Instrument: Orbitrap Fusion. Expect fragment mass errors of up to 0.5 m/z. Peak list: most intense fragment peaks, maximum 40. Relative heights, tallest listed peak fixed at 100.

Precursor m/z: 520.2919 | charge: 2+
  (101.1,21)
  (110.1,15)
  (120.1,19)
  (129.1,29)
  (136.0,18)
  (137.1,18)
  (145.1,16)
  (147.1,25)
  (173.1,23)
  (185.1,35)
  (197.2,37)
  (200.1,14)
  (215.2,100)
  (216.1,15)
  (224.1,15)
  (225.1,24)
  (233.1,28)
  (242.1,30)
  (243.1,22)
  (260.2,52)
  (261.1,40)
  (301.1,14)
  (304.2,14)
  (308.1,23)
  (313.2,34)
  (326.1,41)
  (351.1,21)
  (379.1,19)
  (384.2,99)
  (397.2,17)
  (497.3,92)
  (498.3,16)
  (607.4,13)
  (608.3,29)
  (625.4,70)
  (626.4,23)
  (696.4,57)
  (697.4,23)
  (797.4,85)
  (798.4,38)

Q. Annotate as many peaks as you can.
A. 185.1 y1 +R[Label:13C(6)15N(4)], 242.1 y2 +G, 313.2 y3 +A, 384.2 y4 +A, 497.3 y5 +I, 625.4 y6 +Q, 696.4 y7 +A, 797.4 y8 +T, 243.1 b2 +EL, 224.1 y2-H2O, 607.4 y6-H2O, 608.3 y6-NH3, 326.1 b3-H2O, 397.2 b4-H2O, 215.2 a2, 225.1 b2-H2O or y2-NH3, 498.3 y5 13C, 626.4 y6 13C, 697.4 y7 13C

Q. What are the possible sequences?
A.
1) ELTAQIAAGR[Label:13C(6)15N(4)] 0.99

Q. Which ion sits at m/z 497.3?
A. The signal at m/z 497.3 corresponds to y5, namely the last 5 residues (IAAGR), charge 1+.

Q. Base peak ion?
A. That peak, m/z 215.2, is a2: the first 2 residues (EL), charge 1+, minus CO.

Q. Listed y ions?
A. y1, y2, y3, y4, y5, y6, y7 and y8.